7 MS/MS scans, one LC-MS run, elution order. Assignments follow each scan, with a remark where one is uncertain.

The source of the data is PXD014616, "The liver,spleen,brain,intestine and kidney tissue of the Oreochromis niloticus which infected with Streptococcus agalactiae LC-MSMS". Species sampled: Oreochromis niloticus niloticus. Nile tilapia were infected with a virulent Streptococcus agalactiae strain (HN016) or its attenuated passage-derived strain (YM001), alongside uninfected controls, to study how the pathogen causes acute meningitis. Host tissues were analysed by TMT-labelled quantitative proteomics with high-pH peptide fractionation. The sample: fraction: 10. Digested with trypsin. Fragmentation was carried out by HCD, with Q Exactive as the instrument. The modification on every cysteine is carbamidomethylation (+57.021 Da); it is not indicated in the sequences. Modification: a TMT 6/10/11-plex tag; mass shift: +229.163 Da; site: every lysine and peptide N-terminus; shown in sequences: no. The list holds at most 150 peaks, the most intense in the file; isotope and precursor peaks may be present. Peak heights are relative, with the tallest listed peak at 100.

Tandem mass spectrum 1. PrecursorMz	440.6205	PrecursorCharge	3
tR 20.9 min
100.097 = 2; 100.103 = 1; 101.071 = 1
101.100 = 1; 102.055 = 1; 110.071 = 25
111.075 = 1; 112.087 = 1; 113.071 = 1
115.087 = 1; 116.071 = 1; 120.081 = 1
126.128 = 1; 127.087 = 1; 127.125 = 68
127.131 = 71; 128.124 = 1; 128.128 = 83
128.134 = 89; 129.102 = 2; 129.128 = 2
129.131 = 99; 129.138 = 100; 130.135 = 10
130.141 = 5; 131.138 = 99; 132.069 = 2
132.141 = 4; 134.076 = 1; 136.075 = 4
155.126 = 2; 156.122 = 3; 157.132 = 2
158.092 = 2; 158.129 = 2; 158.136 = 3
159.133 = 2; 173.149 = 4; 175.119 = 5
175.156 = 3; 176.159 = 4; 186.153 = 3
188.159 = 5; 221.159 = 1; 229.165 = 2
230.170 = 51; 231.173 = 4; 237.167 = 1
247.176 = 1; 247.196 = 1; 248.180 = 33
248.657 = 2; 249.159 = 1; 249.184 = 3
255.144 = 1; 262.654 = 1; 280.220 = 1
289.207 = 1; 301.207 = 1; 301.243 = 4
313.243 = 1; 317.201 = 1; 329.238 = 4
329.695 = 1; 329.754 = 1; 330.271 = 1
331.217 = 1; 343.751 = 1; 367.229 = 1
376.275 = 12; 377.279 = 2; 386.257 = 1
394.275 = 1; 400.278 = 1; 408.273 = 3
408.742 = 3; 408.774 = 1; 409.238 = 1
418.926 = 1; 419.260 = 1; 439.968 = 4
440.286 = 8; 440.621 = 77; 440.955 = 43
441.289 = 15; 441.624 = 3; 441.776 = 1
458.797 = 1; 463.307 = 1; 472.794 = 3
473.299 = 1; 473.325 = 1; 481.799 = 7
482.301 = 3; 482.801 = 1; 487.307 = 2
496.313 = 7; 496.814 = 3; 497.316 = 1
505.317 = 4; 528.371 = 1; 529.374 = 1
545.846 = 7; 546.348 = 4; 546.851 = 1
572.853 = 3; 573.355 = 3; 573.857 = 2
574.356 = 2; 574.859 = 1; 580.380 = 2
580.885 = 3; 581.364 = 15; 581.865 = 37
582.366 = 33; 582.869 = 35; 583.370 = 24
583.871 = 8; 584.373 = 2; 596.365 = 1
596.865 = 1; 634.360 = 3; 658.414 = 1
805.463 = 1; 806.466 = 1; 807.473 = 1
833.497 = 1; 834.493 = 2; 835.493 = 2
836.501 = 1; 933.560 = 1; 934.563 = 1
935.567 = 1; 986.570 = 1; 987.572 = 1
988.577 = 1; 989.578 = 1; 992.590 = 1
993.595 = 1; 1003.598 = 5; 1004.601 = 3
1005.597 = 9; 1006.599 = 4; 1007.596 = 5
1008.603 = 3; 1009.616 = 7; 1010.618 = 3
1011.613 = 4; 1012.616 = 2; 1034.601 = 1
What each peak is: no ion series assigned
Matches: unidentified

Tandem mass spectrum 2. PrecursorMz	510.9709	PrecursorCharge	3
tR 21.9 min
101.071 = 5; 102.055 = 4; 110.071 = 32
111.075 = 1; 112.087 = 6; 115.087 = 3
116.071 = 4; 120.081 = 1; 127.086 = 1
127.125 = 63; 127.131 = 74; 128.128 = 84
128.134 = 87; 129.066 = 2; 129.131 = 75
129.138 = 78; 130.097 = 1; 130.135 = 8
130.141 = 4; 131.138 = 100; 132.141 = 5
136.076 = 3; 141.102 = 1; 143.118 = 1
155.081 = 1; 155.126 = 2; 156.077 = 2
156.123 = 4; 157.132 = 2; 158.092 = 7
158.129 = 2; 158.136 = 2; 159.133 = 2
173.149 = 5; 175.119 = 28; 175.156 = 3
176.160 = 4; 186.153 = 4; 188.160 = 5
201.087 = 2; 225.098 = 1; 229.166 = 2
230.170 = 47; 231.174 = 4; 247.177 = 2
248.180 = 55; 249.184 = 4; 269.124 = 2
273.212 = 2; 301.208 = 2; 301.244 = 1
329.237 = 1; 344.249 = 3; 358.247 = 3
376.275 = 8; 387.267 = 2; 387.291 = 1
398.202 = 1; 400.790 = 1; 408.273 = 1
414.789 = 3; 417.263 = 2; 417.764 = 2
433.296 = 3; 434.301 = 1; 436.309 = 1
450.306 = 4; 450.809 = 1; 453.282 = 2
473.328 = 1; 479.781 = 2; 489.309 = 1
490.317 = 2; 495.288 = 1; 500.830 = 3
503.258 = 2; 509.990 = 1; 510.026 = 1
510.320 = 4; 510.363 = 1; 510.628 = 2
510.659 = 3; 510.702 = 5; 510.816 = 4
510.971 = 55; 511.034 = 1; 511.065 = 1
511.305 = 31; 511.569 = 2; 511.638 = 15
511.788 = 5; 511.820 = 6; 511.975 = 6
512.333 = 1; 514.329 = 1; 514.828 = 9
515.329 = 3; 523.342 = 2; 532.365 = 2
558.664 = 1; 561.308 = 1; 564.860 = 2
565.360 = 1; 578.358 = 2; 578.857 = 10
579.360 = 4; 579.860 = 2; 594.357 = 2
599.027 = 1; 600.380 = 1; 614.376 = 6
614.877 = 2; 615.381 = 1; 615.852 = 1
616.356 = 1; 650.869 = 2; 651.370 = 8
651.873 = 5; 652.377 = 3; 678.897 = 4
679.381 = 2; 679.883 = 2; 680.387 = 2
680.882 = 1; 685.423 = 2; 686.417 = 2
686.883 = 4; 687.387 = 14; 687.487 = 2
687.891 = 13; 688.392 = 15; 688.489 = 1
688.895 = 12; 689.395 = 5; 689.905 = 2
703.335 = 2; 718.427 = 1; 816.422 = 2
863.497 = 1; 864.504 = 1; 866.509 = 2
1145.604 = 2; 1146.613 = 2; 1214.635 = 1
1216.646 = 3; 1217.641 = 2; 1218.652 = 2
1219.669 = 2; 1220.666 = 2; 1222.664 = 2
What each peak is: no ion series assigned
Matches: no confident match

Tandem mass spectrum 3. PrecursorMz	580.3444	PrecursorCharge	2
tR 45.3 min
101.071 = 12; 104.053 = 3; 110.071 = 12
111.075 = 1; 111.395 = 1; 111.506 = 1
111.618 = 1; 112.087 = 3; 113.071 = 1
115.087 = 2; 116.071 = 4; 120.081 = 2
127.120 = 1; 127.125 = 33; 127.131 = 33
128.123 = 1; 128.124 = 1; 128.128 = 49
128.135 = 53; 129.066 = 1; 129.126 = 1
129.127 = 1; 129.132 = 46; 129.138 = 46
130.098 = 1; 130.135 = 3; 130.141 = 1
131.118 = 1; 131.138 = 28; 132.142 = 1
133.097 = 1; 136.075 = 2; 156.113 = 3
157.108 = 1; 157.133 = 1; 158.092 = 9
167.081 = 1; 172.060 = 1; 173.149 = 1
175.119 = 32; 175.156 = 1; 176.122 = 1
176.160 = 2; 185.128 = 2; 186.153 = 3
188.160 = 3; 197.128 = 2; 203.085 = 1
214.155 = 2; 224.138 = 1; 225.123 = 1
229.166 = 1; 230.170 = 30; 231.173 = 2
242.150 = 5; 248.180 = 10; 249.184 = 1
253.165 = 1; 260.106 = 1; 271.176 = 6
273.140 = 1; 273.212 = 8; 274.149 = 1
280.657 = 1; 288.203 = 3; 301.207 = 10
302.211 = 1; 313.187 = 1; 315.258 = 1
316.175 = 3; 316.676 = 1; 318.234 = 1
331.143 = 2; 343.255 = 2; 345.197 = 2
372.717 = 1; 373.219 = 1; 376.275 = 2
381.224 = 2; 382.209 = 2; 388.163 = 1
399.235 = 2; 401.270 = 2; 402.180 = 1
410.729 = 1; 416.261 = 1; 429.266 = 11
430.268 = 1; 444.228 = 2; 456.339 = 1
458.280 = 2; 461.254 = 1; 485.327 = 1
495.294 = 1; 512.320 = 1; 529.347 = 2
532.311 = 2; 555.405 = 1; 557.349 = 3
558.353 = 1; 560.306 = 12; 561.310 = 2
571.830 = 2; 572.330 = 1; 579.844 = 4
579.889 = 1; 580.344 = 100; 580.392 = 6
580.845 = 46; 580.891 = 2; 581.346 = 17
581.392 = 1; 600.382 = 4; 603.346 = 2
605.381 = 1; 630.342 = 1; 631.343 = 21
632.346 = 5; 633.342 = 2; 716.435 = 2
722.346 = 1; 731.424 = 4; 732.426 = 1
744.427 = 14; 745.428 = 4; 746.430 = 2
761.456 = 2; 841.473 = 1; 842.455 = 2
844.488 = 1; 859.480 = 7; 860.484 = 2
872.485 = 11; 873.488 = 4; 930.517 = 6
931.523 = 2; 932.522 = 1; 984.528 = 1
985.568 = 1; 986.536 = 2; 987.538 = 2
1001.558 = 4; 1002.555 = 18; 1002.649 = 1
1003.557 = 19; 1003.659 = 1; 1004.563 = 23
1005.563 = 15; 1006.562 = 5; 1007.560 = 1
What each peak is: y1+ 175.119, y2+ 288.203, y3+ 416.261, y4+ 529.347, y5+ 600.382, y6+ 731.424, y7+ 859.480, b1+ 301.207, b2+ 429.266, b3+ 560.306, b4+ 631.343, b5+ 744.427, b6+ 872.485, b7+ 985.568, y1-H2O+ 157.108, y1-NH3+ 158.092, y2-NH3+ 271.176, y3-NH3+ 399.235, y4-NH3+ 512.320, y7-NH3+ 842.455, a1+ 273.212, a2+ 401.270, a3+ 532.311, a4+ 603.346, a5+ 716.435, a6+ 844.488, parent-NH3++ 571.830, parent++ 580.344, internal AL-CO 157.133, internal AL 185.128, internal MA 203.085, internal LQ-CO 214.155, internal LQ 242.150, internal QM 260.106, internal ALQ 313.187, internal QMA 331.143, internal QMAL 444.228, immonium Q 101.071, immonium M 104.053, immonium R-NH3 112.087, tag ion 230.170, tag reporter 127.120, tag reporter 127.125, tag reporter 127.131, tag reporter 128.123, tag reporter 128.124, tag reporter 128.128, tag reporter 128.135, tag reporter 129.126, tag reporter 129.127, tag reporter 129.132, tag reporter 129.138, tag reporter 130.135, tag reporter 130.141, tag reporter 131.138, tag reporter isotope 132.142, y1+ isotope 176.122, tag ion isotope 231.173, b1+ isotope 302.211, b2+ isotope 430.268, b3+ isotope 561.310, parent-NH3++ isotope 572.330, parent++ isotope 580.845, parent++ 2nd isotope 581.346, b4+ isotope 632.346, y6+ isotope 732.426, b5+ isotope 745.428, b5+ 2nd isotope 746.430, y7+ isotope 860.484, b6+ isotope 873.488
Matches:
* AQMALQIR (secure)
Elemental formula: C47[13C]4H91N14[15N]O13S

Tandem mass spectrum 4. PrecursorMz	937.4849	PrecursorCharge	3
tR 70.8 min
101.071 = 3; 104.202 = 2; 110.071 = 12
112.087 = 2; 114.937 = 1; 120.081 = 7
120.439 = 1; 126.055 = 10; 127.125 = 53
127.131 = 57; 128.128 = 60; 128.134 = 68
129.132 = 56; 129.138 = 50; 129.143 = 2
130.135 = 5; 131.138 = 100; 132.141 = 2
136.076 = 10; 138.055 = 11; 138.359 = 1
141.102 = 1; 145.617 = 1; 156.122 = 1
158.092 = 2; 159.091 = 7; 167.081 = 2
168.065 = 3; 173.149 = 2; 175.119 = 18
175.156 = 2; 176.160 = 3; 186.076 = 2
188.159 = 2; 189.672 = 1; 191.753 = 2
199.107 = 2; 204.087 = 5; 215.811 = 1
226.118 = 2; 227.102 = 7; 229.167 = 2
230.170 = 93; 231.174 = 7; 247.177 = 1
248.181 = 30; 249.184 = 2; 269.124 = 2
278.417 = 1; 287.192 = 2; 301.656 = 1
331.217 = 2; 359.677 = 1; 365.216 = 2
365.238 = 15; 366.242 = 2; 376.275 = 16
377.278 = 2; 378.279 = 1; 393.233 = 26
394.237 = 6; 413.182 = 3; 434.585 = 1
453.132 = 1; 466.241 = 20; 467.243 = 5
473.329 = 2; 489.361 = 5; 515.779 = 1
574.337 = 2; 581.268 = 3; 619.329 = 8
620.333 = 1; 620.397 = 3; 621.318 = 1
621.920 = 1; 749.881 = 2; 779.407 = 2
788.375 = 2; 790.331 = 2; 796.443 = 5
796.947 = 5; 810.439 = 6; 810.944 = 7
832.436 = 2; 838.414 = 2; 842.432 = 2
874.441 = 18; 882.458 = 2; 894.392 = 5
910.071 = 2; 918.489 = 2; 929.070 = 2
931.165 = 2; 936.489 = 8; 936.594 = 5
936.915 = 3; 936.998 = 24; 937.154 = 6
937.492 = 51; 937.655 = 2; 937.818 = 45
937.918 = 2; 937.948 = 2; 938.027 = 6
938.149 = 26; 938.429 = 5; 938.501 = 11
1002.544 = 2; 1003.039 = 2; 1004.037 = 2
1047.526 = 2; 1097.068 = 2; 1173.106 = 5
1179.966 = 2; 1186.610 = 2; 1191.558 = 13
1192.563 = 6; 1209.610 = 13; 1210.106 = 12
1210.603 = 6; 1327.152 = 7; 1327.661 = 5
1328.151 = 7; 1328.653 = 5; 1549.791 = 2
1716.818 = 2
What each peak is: y1+ 175.119, y3+ 466.241, y4+ 581.268, y7+ 894.392, y10+ 1191.558, y13++ 882.458, y18++ 1209.610, b1+ 393.233, b3+ 619.329, b5+ 918.489, b6+ 1047.526, b9++ 810.439, b13++ 1002.544, b16++ 1173.106, y1-NH3+ 158.092, y6-NH3+ 790.331, a1+ 365.238, internal PEW 413.182, immonium Q 101.071, immonium R-NH3 112.087, immonium Y 136.076, immonium W 159.091, tag ion 230.170, tag reporter 127.125, tag reporter 127.131, tag reporter 128.128, tag reporter 128.134, tag reporter 129.132, tag reporter 129.138, tag reporter 129.143, tag reporter 130.135, tag reporter 131.138, tag reporter isotope 132.141, tag ion isotope 231.174, a1+ isotope 366.242, b1+ isotope 394.237, y3+ isotope 467.243, b3+ isotope 620.333, b9++ isotope 810.944, b13++ isotope 1003.039, y10+ isotope 1192.563, y18++ isotope 1210.106, y18++ 2nd isotope 1210.603
Matches:
* YPEWLETNKPSLSPEDYQR (secure)
Elemental formula: C122[13C]8H194N28[15N]2O39

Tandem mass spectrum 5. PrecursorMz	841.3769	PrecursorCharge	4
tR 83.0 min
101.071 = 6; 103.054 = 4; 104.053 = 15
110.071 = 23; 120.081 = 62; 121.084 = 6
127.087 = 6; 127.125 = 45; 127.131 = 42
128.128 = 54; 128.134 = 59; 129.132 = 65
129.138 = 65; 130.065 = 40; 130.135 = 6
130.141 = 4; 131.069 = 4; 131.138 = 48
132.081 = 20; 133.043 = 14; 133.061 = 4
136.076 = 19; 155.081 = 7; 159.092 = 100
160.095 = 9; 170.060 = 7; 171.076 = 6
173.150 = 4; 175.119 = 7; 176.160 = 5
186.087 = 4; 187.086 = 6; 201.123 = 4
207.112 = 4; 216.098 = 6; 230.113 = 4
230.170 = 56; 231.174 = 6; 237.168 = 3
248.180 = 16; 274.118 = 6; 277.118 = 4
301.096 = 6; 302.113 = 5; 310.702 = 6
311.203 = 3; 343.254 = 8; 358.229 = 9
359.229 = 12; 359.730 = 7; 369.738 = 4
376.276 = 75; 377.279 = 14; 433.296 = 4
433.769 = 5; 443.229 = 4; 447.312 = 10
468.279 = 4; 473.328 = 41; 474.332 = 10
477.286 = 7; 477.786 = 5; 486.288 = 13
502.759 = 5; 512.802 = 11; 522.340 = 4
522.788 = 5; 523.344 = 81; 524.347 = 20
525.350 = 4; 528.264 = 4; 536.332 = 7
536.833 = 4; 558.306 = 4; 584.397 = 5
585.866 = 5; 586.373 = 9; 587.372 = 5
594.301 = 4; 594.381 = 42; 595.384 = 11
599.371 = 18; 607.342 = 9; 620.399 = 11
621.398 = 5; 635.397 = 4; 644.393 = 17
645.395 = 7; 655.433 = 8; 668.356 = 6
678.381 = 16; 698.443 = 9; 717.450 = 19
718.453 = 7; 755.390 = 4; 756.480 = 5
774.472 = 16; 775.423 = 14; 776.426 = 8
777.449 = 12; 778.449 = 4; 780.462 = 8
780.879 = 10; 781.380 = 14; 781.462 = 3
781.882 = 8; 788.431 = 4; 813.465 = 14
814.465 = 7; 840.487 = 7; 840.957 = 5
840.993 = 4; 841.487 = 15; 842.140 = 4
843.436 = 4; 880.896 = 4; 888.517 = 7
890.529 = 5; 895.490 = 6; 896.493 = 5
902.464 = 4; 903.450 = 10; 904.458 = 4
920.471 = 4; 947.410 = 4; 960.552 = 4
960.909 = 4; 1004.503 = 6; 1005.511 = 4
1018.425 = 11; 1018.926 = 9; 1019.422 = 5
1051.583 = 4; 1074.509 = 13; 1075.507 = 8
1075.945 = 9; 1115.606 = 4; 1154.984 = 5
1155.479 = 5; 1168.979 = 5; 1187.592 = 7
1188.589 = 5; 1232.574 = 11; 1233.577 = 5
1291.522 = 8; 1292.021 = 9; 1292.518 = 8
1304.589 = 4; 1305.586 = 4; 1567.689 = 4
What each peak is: no ion series assigned
Matches: not identified
A peptide near this m/z would explain some peaks: YFQSFGDLSTNAAIMGNPK, charge 3, m/z 840.44; its peaks: y1+ 376.276, y2+ 473.328, y3+ 587.372, y4+ 644.393, b3+ 668.356, b4+ 755.390, y6+ 888.517, b5+ 902.464, b7+ 1074.509, b8+ 1187.592

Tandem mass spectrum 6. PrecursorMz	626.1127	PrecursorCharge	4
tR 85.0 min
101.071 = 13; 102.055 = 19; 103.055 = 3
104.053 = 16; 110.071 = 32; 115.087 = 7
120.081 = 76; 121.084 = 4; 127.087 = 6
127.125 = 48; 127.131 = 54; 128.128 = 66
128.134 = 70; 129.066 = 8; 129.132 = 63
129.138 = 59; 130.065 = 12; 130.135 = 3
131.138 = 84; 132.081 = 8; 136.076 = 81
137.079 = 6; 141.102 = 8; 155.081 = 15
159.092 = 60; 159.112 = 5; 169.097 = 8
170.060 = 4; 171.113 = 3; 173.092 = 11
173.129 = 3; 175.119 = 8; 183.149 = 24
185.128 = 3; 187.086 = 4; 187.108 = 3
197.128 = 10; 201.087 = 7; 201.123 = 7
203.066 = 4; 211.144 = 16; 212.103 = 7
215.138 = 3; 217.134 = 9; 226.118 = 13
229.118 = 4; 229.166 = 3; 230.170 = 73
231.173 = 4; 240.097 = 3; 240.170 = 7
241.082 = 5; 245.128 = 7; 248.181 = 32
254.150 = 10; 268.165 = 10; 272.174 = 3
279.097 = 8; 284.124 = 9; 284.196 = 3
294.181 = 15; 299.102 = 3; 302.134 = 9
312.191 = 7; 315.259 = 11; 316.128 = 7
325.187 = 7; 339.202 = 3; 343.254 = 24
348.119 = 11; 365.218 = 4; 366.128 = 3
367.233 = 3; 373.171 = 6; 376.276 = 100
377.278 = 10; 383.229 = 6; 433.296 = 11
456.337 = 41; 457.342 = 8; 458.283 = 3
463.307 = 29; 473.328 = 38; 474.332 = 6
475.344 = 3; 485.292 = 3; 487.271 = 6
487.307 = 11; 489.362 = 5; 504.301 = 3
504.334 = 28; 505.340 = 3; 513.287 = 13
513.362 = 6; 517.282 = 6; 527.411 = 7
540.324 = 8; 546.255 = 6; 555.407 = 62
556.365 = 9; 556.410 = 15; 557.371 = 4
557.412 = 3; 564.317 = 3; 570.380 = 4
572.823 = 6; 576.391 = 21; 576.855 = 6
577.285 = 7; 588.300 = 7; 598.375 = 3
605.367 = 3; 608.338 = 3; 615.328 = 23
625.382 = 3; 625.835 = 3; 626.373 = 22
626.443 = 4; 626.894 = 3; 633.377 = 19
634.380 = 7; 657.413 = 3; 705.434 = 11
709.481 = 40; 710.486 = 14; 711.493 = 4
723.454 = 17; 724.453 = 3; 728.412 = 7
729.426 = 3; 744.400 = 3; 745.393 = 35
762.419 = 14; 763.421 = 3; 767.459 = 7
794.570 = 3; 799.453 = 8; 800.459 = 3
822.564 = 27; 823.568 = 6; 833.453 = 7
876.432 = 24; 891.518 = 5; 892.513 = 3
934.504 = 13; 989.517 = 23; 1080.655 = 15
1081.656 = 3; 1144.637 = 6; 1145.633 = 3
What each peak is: y1+ 376.276, y2+ 504.334, y3+ 633.377, y4+ 762.419, y5+ 833.453, y6+ 934.504, y8+ 1144.637, y8++ 572.823, y9++ 608.338, b1+ 343.254, b2+ 456.337, b3+ 555.407, b5+ 709.481, b6+ 822.564, y2-NH3+ 487.307, y4-NH3+ 745.393, a1+ 315.259, a3+ 527.411, a6+ 794.570, internal VPG 254.150, internal PGI 268.165, internal DSV-H2O 284.124, internal PLT-H2O 294.181, internal DSV 302.134, internal PLT 312.191, internal YDS-H2O 348.119, internal YDS 366.128, internal LVPG 367.233, internal DSVA 373.171, internal APLT 383.229, internal PGIYD 546.255, immonium Q 101.071, immonium E 102.055, immonium Y 136.076, tag ion 230.170, tag reporter 127.125, tag reporter 127.131, tag reporter 128.128, tag reporter 128.134, tag reporter 129.132, tag reporter 129.138, tag reporter 130.135, tag reporter 131.138, immonium Y isotope 137.079, tag ion isotope 231.173, y1+ isotope 377.278, b2+ isotope 457.342, y2+ isotope 505.340, b3+ isotope 556.410, b3+ 2nd isotope 557.412, y3+ isotope 634.380, b5+ isotope 710.486, b5+ 2nd isotope 711.493, y4+ isotope 763.421, b6+ isotope 823.568, y8+ isotope 1145.633
Matches:
* ILVPGIYDSVAPLTAEEQK (secure)
Elemental formula: C109[13C]8H191N23[15N]2O34

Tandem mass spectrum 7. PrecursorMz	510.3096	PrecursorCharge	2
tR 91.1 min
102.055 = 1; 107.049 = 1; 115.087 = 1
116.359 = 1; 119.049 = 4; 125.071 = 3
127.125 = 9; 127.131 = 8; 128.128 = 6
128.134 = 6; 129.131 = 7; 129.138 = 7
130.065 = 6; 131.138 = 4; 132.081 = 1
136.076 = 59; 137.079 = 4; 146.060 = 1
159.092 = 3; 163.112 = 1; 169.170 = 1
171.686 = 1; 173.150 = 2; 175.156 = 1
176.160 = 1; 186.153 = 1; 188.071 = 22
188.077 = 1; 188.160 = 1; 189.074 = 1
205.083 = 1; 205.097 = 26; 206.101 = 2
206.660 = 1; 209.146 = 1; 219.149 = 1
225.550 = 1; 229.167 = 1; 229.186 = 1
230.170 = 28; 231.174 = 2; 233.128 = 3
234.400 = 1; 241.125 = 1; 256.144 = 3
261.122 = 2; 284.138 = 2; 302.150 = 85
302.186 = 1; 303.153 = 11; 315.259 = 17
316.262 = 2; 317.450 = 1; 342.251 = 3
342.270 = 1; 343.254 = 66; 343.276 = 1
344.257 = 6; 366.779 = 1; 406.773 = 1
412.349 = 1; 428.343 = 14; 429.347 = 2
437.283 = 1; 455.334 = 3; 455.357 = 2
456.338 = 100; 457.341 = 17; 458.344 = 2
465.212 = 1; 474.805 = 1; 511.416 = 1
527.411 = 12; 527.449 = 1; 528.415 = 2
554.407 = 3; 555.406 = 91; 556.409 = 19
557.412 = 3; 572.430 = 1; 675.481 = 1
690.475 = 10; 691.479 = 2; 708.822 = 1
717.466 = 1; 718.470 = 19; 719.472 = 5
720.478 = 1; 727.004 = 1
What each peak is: no ion series assigned
Matches: no reliable match